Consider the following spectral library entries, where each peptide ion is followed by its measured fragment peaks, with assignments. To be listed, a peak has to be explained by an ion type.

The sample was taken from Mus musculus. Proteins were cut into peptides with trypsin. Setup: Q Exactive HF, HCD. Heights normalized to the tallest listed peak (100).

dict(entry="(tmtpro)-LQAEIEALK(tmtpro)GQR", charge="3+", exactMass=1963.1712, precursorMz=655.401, mz=np.array([175.119,305.215,360.199,390.304,418.299,488.817,546.359,609.881,617.397,746.440,773.951,859.524,976.626,988.569,1105.668,1218.754,1347.794,1418.834,1546.892]), int=np.array([63,45,36,44,94,42,59,28,47,100,28,24,39,29,63,27,27,59,40]), annotation=["y1","whole tag","y3","a1","b1","y6^2","b2","y8^2","b3","b4","y11^2","b5","y6","b6","y7","y8","y9","y10","y11"])
How sure: 0.99

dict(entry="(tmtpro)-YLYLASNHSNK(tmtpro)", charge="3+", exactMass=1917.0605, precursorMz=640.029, mz=np.array([110.072,136.076,225.099,252.110,277.155,305.214,386.226,395.231,440.285,451.321,468.279,565.365,581.363,652.398,716.432,744.428,789.456,857.514,903.499,928.549,1015.581,1061.571,1129.624]), int=np.array([92,20,6,12,6,22,11,5,12,23,49,35,58,61,5,100,16,36,5,21,11,9,13]), annotation=["immonium H","immonium Y","internal HS","internal NH","internal LY","whole tag","y4-H2O^2","y4^2","a1","y1","b1","y2","b2","y3","a3","b3","y4","b4","y5","b5","b6","y7","b7"])
How sure: 0.99

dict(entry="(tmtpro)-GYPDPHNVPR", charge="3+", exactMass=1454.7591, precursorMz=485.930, mz=np.array([110.072,112.088,136.076,158.093,175.120,207.125,213.088,235.120,252.110,255.146,272.173,305.215,311.676,349.164,351.179,360.203,362.237,371.242,448.232,468.259,497.307,525.302,605.318,719.399,737.384]), int=np.array([86,5,14,4,23,19,10,55,10,32,28,6,100,7,10,20,24,21,7,16,20,49,5,44,53]), annotation=["immonium H","immonium R-NH3","immonium Y","y1-NH3","y1","internal PH-CO","internal PD","internal PH","internal HN","y2-NH3","y2","whole tag","y5^2","internal PHN","internal HNV","y6^2","b1","y3","internal PHNV","y4-NH3","a2","b2","y5-NH3","y6","b4"])
How sure: 0.99

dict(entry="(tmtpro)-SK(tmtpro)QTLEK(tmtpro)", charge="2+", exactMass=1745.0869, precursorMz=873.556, mz=np.array([305.216,392.248,451.322,580.366,693.451,794.498,824.553,864.554,952.612,1025.669,1053.658,1166.742,1295.785]), int=np.array([38,19,100,53,11,17,41,14,52,13,54,43,80]), annotation=["whole tag","b1","y1","y2","y3","y4","b2","p-H2O^2","b3","a4","b4","b5","b6"])
How sure: 0.99

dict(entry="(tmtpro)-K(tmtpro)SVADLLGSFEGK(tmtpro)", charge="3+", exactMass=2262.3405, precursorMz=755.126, mz=np.array([120.082,451.323,462.315,508.344,555.348,611.889,637.387,668.430,696.942,784.458,928.511,1041.598,1109.690]), int=np.array([8,25,10,48,100,65,32,11,8,13,38,9,13]), annotation=["immonium F","y1","b3^2","y2","b5^2","b6^2","y3","b7^2","b8^2","y4","y6","y7","b5"])
How sure: 0.99